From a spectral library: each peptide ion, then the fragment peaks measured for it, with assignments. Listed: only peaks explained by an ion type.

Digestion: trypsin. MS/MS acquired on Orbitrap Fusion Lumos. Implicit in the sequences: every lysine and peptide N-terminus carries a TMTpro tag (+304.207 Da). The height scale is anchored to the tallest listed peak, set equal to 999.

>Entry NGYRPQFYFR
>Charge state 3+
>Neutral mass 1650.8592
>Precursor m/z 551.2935
mass/charge	Intensity	Annotation
120.081	205	imm F
136.076	321	imm Y
175.119	408	y1
305.160	148	y2-NH3
398.225	133	b4^2
419.257	106	b1
476.278	222	b2
485.249	120	y3
510.780	122	b6^2
584.314	227	b7^2
632.318	167	y4
639.341	91	b3
665.847	223	b8^2
857.428	999	y6
996.501	140	y7-NH3
1159.568	90	y8-NH3
1216.588	236	y9-NH3
//
Confidence: 99%

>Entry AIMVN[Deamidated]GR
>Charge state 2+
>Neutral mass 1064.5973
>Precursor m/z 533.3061
mass/charge	Intensity	Annotation
158.092	55	y1-NH3
175.119	75	y1
215.114	56	y2-NH3
232.140	999	y2
305.213	17	whole tag
329.155	44	y3-H2O
330.140	80	y3-NH3
347.167	280	y3
348.257	37	a1
376.251	151	b1
429.208	29	y4-NH3
446.234	22	y4
461.340	19	a2
489.336	204	b2
524.300	14	p-H2O^2
560.250	13	y5-NH3
577.276	35	y5
592.381	19	a3
620.376	208	b3
690.359	27	y6
719.444	72	b4
834.471	168	b5
//
Confidence: 99%

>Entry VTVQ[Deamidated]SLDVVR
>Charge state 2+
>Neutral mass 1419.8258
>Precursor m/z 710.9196
mass/charge	Intensity	Annotation
175.119	343	y1
257.160	107	y2-NH3
305.214	184	whole tag
316.149	79	internal VQ[Deamidated]S
373.254	999	y3
376.287	227	a1
404.282	554	b1
488.282	100	y4
505.329	155	b2
604.397	185	b3
688.397	367	y6
733.442	230	b4
817.444	109	y7
820.471	138	b5
916.507	138	y8
1017.556	573	y9
1048.581	679	b7
1147.651	119	b8
//
Confidence: 99%

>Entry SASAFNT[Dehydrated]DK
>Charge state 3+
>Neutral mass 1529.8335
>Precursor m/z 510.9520
mass/charge	Intensity	Annotation
120.081	769	imm F
305.215	319	whole tag
382.217	177	y4^2
392.247	174	b1
451.320	570	y1
463.284	251	b2
522.321	114	a3
532.305	422	b3-H2O
550.316	860	b3
566.346	205	y2
593.360	337	a4
603.341	197	b4-H2O
621.353	999	b4
649.385	51	y3
740.426	65	a5
746.405	55	y4-NH3
763.426	291	y4
768.422	145	b5
882.466	62	b6
910.502	39	y5
//
Confidence: 90%